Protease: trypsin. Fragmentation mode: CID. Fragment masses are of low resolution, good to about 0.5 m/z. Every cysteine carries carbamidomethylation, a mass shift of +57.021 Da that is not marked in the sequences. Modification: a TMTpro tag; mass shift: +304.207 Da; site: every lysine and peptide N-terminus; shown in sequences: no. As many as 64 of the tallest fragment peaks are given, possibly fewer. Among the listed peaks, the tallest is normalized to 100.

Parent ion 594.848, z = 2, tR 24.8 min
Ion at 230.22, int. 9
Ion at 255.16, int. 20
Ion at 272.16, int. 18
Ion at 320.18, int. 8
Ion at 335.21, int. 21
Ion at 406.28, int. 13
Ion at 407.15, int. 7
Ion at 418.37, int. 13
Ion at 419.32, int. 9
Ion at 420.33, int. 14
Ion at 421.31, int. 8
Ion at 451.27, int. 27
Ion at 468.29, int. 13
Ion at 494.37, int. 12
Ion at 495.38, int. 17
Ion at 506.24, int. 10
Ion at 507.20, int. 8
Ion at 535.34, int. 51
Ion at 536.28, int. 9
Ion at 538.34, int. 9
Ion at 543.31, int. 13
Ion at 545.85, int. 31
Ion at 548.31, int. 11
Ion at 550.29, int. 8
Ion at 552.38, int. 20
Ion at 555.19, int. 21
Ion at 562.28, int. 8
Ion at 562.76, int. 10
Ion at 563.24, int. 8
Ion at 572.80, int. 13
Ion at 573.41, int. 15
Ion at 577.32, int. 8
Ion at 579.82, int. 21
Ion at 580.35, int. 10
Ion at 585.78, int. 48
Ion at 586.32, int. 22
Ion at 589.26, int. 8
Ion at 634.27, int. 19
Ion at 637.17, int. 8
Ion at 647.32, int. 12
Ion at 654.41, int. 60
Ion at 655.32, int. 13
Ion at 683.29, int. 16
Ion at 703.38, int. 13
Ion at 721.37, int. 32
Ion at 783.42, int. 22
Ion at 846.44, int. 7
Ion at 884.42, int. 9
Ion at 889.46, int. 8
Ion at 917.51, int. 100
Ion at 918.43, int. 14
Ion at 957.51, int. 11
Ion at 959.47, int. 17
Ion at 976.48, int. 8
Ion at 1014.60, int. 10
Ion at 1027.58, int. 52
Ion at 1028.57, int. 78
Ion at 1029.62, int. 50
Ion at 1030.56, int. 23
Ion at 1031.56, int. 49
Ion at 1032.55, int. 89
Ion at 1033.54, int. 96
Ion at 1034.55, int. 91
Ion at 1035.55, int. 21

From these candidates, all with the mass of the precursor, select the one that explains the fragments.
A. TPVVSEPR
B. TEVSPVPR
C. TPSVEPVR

It's B: TEVSPVPR.

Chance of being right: 99%
Ion assignments: y(2)-NH3 (255.16); y(2) (272.16); b(1) (406.28); y(4)-NH3 (451.27); y(4) (468.29); b(2) (535.34); b(2) isotope (536.28); y(5) (555.19); parent-H2O 2+ (585.78); b(3) (634.27); y(6) (654.41); y(6) isotope (655.32); b(4)-H2O (703.38); b(4) (721.37); y(7) (783.42); a(6) (889.46); b(6) (917.51); b(6) isotope (918.43); b(7) (1014.60)